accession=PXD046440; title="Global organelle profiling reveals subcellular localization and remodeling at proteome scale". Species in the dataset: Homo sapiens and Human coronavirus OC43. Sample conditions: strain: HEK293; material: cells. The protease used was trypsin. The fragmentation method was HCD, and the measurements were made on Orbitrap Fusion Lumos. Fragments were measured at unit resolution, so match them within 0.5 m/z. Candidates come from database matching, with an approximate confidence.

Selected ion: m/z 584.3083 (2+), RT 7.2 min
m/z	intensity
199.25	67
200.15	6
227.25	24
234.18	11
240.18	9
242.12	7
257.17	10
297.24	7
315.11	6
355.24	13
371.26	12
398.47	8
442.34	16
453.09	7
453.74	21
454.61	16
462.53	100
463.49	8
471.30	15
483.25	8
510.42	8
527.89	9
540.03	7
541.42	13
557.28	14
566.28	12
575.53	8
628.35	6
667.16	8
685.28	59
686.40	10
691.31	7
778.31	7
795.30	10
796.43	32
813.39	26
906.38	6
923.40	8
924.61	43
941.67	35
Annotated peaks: 234.18 (y2 +SK), 371.26 (y3 +H), 442.34 (y4 +A), 557.28 (y5 +D), 628.35 (y6 +A), 685.28 (y7 +G), 813.39 (y8 +Q), 941.67 (y9 +Q), 471.30 (y9^2+), 527.89 (y10^2+ +I), 227.25 (b2 +LI), 355.24 (b3 +Q), 483.25 (b4 +Q), 796.43 (y8-NH3), 923.40 (y9-H2O), 199.25 (a2), 575.53 (precursor-H2O^2+), 686.40 (y7 M+1)
Possible identities:
1) LIQQGADAHSK | 99%
Molecular formula: C49H82N16O17; Precursor mass error: -2.0 ppm; Backbone bonds with an ion: 9 of 10; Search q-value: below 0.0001; Order not fixed by the main ion series: S10-K11